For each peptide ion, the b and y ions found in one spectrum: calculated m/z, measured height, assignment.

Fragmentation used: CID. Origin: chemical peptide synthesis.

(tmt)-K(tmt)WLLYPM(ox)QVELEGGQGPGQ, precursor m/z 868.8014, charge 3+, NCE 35
301.151 7 y3+
358.172 12 y4+
387.257 2 b2++
443.799 5 b3++
486.231 3 y5+
500.341 13 b4++
543.252 3 y6+
581.873 31 b5++
587.428 1 b1+
600.274 12 y7+
630.399 1 b6++
703.917 3 b7++
729.316 5 y8+
767.946 10 b8++
773.507 2 b2+
817.481 26 b9++
842.400 9 y9+
882.002 14 b10++
938.544 23 b11++
971.443 9 y10+
999.676 2 b4+
1003.065 59 b12++
1031.576 15 b13++
1060.087 20 b14++
1070.511 2 y11+
1124.116 100 b15++
1152.627 67 b16++
1162.739 6 b5+
1198.570 1 y12+
1229.664 11 b18++
1442.658 5 y14+
1605.721 1 y15+

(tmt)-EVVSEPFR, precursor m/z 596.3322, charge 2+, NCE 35
175.119 6 y1+
359.213 20 b1+
419.240 87 y3+
458.281 17 b2+
548.283 2 y4+
557.350 22 b3+
635.315 9 y5+
644.382 17 b4+
734.383 14 y6+
773.424 100 b5+
833.452 21 y7+
870.477 3 b6+
1017.545 13 b7+

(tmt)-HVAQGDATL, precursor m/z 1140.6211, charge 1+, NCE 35
367.229 16 b1+
466.298 27 b2+
537.335 17 b3+
665.393 26 b4+
675.331 1 y7+
722.415 5 b5+
774.399 2 y8+
837.442 100 b6+
908.479 39 b7+
1009.526 34 b8+

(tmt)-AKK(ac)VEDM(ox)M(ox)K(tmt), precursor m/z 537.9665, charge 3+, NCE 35
188.642 2 y1++
215.155 1 b2++
262.159 5 y2++
300.208 100 b3++
301.207 5 b1+
335.677 69 y3++
349.742 35 b4++
376.276 81 y1+
393.190 45 y4++
414.263 39 b5++
429.302 25 b2+
457.712 35 y5++
471.777 36 b6++
507.246 69 y6++
523.311 77 y2+
545.294 16 b7++
592.299 16 y7++
599.408 37 b3+
618.812 25 b8++
656.346 3 y8++
670.347 33 y3+
698.476 56 b4+
785.373 35 y4+
827.519 39 b5+
914.416 37 y5+
942.546 17 b6+
1013.484 4 y6+

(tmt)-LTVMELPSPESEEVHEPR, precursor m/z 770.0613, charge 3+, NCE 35
272.172 20 y2+
343.254 13 b1+
383.696 3 y6++
401.214 8 y3+
444.302 13 b2+
448.217 1 y7++
491.733 7 y8++
538.273 15 y4+
543.370 17 b3+
556.254 1 y9++
604.781 49 y10++
637.342 17 y5+
648.297 8 y11++
674.411 17 b4+
696.823 94 y12++
753.365 58 y13++
803.453 80 b5+
817.886 8 y14++
883.407 6 y15++
895.427 10 y7+
916.538 100 b6+
932.941 13 y16++
954.485 21 b15++
982.459 21 y8+
983.465 24 y17++
1013.590 1 b7+
1019.006 58 b16++
1067.532 37 b17++
1100.622 24 b8+
1111.501 4 y9+
1197.675 4 b9+
1208.554 28 y10+
1295.586 8 y11+
1326.718 3 b10+
1392.639 17 y12+

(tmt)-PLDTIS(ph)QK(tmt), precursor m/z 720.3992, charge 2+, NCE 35
376.276 2 y1+
504.334 2 y2+
555.334 3 b3+
656.382 1 b4+
671.333 100 y3+

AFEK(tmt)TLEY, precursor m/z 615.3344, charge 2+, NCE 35
182.081 2 y1+
311.124 8 y2+
353.210 1 b4++
403.734 2 b5++
424.208 4 y3+
460.276 19 b6++
506.282 5 y6++
525.255 100 y4+
579.816 11 y7++
705.413 8 b4+
806.461 5 b5+
882.513 2 y5+
919.545 47 b6+
1011.556 1 y6+
1048.588 3 b7+

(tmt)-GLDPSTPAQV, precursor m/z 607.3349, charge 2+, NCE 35
246.145 3 y2+
317.182 2 y3+
414.235 58 y4+
515.303 12 b3+
699.387 9 b5+
800.435 100 b6+
814.394 3 y8+
968.525 6 b8+

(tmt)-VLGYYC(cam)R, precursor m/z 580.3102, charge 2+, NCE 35
175.119 10 y1+
329.239 44 b1+
331.142 2 y4++
335.150 5 y2+
359.652 3 y5++
416.195 2 y6++
442.323 30 b2+
498.213 9 y3+
499.344 23 b3+
661.276 10 y4+
662.407 73 b4+
718.298 51 y5+
825.471 68 b5+
831.382 100 y6+
985.501 25 b6+

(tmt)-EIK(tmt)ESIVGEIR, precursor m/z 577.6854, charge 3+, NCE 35
175.119 3 y1+
288.203 37 y2+
359.213 3 b1+
415.281 2 b3++
472.297 1 b2+
474.267 1 y4+
479.802 8 b4++
523.318 11 b5++
579.860 2 b6++
629.395 14 b7++
630.380 3 y9++
657.905 15 b8++
686.420 5 y6+
722.427 100 b9++
773.452 4 y7+
778.969 9 b10++